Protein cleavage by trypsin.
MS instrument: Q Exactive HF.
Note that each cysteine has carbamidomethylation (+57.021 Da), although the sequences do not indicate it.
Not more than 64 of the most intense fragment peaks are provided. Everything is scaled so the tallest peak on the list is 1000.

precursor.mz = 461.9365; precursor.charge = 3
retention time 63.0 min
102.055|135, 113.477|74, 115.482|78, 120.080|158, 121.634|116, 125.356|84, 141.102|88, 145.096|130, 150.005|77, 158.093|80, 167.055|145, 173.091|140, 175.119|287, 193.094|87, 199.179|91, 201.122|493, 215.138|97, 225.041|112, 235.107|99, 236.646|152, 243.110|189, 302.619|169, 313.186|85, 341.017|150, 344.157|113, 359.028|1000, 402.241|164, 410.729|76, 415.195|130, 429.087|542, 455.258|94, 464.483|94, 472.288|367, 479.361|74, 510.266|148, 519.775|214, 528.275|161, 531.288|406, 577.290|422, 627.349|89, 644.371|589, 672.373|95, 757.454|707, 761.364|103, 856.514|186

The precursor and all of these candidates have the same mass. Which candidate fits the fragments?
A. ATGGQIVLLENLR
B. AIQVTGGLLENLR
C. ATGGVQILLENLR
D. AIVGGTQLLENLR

A, sequence ATGGQIVLLENLR. How many b and y ions match? 10 for A, 7 for B, 7 for C and 6 for D.

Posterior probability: 99%
Ion assignments:
m/z 102.055: Imm-E
m/z 145.096: a2
m/z 158.093: y1-NH3
m/z 173.091: b2
m/z 175.119: y1
m/z 243.110: int GGQ
m/z 344.157: int TGGQ
m/z 402.241: y3
m/z 415.195: b5
m/z 510.266: b6-H2O
m/z 528.275: b6
m/z 531.288: y4
m/z 627.349: b7
m/z 644.371: y5
m/z 757.454: y6
m/z 856.514: y7